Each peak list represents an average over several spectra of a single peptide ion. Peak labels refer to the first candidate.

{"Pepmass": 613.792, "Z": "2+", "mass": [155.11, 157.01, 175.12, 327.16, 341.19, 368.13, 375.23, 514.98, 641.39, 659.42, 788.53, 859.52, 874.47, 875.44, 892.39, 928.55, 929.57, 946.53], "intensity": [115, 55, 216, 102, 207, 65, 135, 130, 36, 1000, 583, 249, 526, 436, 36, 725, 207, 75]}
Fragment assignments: 175.12 = y1 +R, 375.23 = y3 +SL, 659.42 = y6 +GLN, 788.53 = y7 +E, 859.52 = y8 +A, 946.53 = y9 +S, 368.13 = b3 +S[+79.9663]IS, 157.01 = y1-H2O, 641.39 = y6-H2O, 928.55 = y9-H2O, 341.19 = b4-H3PO4, 929.57 = y9-H2O M+1
Shortlist:
1) S[+79.9663]ISAEGLNSLR, probability 75%
2) SIS[+79.9663]AEGLNSLR, probability 25%

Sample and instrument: organism=Zea mays. How were the ions fragmented? By HCD. Fragment m/z values are accurate only to about 0.5.